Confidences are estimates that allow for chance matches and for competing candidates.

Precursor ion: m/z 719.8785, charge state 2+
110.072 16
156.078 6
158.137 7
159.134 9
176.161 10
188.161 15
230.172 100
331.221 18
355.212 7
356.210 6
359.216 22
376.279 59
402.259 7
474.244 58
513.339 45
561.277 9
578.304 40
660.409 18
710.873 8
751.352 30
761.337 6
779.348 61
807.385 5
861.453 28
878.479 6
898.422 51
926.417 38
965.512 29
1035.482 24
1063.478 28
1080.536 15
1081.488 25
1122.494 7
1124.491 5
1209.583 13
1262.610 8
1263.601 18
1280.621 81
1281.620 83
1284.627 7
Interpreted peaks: 376.279 -> y1 | 513.339 -> y2 | 660.409 -> y3 | 878.479 -> y4 | 965.512 -> y5 | 1080.536 -> y6 | 359.216 -> b1 | 474.244 -> b2 | 561.277 -> b3 | 779.348 -> b4 | 926.417 -> b5 | 1063.478 -> b6 | 861.453 -> y4-17 | 761.337 -> b4-18 | 331.221 -> a1 | 751.352 -> a4 | 898.422 -> a5 | 1035.482 -> a6 | 710.873 -> prec-18^2 | 110.072 -> Imm-H | 230.172 -> tag ion
Candidate peptides:
1. (+229.16)-EDSW(+31.99)FHK(+229.16) (90%)
Chemical formula: C60[13C]8H97N13[15N]2O19; Calculated mass: 1437.7294 Da; Precursor error: +9.0 ppm; Matched intensity: 65%; Backbone bonds with an ion: 6 of 6; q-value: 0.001; Protein's organism: Desulfitobacterium hafniense; Measured neutral mass: 1437.742 Da; Stretches of unproven order: none

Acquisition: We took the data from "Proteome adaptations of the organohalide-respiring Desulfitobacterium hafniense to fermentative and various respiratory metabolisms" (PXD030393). The sample was sourced from Desulfitobacterium hafniense DCB-2. Experimental condition: strain: DCB-2; material: cells; extract: OFF-Gel peptide fraction; fraction: 05. The proteins were cleaved with trypsin. Tandem mass spectra were obtained on Orbitrap Fusion Lumos by means of HCD fragmentation.